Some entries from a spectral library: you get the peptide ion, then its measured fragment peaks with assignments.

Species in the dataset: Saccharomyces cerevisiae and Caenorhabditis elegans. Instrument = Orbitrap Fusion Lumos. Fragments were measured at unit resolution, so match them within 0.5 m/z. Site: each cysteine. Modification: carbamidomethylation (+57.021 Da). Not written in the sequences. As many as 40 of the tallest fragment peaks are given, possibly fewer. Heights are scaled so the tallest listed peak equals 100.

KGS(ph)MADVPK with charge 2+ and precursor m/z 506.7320
129.08;43% y1-H2O
130.09;15%
136.12;8%
147.09;31% y1
169.12;8% b2-NH3
175.08;9%
186.14;16% b2
226.17;21% y2-H2O
244.18;100% y2
245.19;13%
255.12;8% b3-H3PO4
258.11;9%
262.13;8%
272.05;8%
281.10;8%
284.03;9%
301.04;9%
343.17;11% y3
364.97;14%
387.24;13%
388.71;9%
389.94;8%
444.15;10%
449.17;8%
458.01;30% prec-H3PO4^2
488.26;9%
554.22;8%
555.19;11% b5
572.30;28% b6-H3PO4
573.24;13% b6-H3PO4 isotope
643.30;12% y6-NH3
653.25;12% b6-NH3
654.20;7%
670.22;25% b6
671.27;34% b7-H3PO4
672.29;13% b7-H3PO4 isotope
741.35;8%
769.33;13% b7
786.44;24% y8-H3PO4
787.42;8% y8-H3PO4 isotope
P(correct): 0.99